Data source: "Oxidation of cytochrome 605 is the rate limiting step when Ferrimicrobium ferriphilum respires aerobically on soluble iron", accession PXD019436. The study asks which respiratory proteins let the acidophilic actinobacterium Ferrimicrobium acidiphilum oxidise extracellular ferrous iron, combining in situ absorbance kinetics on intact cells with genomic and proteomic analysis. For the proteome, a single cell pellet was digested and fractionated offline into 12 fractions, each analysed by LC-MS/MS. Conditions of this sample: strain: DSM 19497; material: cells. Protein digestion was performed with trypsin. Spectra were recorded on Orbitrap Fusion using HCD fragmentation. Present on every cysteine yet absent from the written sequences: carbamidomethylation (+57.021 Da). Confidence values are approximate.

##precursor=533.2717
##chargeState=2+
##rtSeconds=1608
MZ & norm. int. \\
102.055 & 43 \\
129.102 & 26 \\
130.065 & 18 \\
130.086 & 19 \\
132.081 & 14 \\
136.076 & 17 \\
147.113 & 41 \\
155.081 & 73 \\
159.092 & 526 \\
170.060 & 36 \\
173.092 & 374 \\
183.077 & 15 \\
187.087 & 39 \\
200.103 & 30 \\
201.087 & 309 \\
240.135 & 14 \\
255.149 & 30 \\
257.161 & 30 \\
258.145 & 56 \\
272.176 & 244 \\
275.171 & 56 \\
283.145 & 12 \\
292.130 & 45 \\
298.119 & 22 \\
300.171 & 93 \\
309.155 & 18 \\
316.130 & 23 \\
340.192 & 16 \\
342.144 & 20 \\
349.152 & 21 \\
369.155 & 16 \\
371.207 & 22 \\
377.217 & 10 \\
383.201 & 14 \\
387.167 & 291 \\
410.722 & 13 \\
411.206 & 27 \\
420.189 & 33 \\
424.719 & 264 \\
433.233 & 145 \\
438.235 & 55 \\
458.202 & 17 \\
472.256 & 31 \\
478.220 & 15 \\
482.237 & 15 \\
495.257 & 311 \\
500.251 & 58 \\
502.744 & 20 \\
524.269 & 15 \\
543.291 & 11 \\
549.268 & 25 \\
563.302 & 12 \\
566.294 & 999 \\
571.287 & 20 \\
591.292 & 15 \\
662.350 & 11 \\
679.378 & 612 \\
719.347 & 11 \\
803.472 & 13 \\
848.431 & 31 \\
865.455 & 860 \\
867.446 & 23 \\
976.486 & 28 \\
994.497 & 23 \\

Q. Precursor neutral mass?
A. The m/z less the proton mass (1.00728), all multiplied by 2, is 1064.529 Da.

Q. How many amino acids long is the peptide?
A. Number of residues: 9.

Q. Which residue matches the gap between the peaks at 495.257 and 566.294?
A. The spacing comes out at 71.037. That corresponds to alanine (A), residue mass 71.037.

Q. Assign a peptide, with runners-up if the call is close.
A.
#1 AQ[Deamidated]WIAGYQK	0.99

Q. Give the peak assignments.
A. {"y1-H2O": 129.102, "y1-NH3": 130.086, "immonium Y": 136.076, "y1": 147.113, "immonium W": 159.092, "a2": 173.092, "b2-H2O": 183.077, "b2": 201.087, "y2-H2O": 257.161, "y2-NH3": 258.145, "int WI-CO": 272.176, "y2": 275.171, "int YQ": 292.130, "int WI": 300.171, "int Q[Deamidated]W": 316.130, "y6++": 340.192, "int GYQ": 349.152, "b3-H2O": 369.155, "int WIA": 371.207, "b3": 387.167, "int AGYQ": 420.189, "y7-NH3++": 424.719, "y7++": 433.233, "y3": 438.235, "a4": 472.256, "b4-H2O": 482.237, "y4": 495.257, "b4": 500.251, "prec-H2O++": 524.269, "a5": 543.291, "y5-NH3": 549.268, "y5": 566.294, "b5": 571.287, "y6-NH3": 662.350, "y6": 679.378, "y7-NH3": 848.431, "y7": 865.455, "y8": 994.497}

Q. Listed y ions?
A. y1, y2, y3, y4, y5, y6, y7 and y8.

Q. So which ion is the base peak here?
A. Ion y5 is the peak at m/z 566.294: the last 5 residues (AGYQK), charge 1+.

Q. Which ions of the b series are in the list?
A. b2, b3, b4 and b5.